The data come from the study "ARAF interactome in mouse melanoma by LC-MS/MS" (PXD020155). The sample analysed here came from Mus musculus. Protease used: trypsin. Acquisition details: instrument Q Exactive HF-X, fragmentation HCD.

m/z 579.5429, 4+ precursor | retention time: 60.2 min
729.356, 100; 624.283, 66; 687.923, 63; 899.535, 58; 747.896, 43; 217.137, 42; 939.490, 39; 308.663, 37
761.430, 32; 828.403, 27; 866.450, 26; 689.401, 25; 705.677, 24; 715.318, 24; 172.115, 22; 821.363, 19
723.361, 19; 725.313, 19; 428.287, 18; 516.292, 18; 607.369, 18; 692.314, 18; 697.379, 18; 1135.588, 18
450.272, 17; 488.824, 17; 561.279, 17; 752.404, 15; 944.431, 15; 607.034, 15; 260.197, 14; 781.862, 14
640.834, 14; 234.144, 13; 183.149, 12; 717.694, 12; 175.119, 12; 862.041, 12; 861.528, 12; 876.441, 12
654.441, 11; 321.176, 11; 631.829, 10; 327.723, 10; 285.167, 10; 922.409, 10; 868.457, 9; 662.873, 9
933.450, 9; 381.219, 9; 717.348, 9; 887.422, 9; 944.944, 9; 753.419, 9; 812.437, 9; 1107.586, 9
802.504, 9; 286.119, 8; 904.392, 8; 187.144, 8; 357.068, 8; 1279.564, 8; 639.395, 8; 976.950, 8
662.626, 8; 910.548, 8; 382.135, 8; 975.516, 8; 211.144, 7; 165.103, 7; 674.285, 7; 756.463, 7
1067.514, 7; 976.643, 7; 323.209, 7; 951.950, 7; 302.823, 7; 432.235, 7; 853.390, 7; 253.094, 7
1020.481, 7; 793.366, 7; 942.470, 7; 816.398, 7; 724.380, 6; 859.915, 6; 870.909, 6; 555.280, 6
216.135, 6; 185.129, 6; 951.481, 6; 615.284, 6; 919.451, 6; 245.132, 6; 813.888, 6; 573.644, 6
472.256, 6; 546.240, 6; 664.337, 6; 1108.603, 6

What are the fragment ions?
260.197 -> y2 | 428.287 -> y4 | 689.401 -> y6 | 899.535 -> y8 | 450.272 -> y8++ | 640.834 -> y11++ | 697.379 -> y12++ | 747.896 -> y13++ | 942.470 -> y16++ | 723.361 -> y18+++ | 432.235 -> b3 | 561.279 -> b4 | 692.314 -> b5 | 821.363 -> b6 | 922.409 -> b7 | 1279.564 -> b10 | 813.888 -> b13++ | 887.422 -> b14++ | 944.431 -> b15++ | 631.829 -> y11-H2O++ | 933.450 -> y16-H2O++ | 904.392 -> b7-H2O | 793.366 -> a6 | 382.135 -> EDH internal | 472.256 -> PIFN internal

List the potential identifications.
FQREMETLEDHPIFNPAIK
Probability correct: 0.99

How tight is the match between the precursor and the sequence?
theoretical_mz=579.5427; error=+0.4 ppm.

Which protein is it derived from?
ATP-dependent RNA helicase DHX29 (Dhx29, Q6PGC1), residues 298 to 316.